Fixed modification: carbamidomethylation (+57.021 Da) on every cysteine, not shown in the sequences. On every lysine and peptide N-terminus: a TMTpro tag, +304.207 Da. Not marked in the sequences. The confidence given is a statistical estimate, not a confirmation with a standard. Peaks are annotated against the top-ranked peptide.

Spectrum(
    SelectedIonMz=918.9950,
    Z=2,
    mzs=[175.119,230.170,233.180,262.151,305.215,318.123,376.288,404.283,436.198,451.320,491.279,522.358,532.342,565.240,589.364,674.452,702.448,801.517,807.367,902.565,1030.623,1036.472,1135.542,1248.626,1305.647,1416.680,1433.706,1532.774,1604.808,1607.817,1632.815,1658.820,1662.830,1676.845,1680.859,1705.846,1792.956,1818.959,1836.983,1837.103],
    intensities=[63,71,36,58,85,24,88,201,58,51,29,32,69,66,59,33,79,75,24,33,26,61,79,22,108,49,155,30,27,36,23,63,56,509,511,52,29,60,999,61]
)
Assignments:
1836.983  precursor
404.283  b_1
1433.706  y_12
1305.647  y_11
376.288  a_1
305.215  whole tag
1135.542  y_9
702.448  b_4
801.517  b_5
532.342  b_2
565.240  y_4
175.119  y_1
1036.472  y_8
589.364  b_3
436.198  y_3
1416.680  y_12-NH3
902.565  b_6
674.452  a_4
1030.623  b_7
807.367  y_6
318.123  y_2-NH3
1248.626  y_10
Candidates, best first:
  VQGIVTQLEETCR [0.99]
Matched intensity: 59%
Bonds covered: 10 of 12
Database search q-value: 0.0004
Protein match: RING-type E3 ubiquitin transferase (TRIM55, A0A9F5MRV1)
Organism: Python bivittatus
Precursor neutral mass: 1835.975 Da
Residues the ladder does not order: L8-E9, T11-C12

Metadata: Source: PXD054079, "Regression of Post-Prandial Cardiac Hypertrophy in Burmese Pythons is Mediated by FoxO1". Organism: Python bivittatus. Conditions of this sample: material: heart ventricle tissue; mixed: pooled feeding timepoints (TMT multiplex). Cleavage enzyme: trypsin. Analysis was carried out on Q Exactive HF-X. Multiply charged fragments may be listed at their singly charged m/z, since the data were charge-deconvoluted.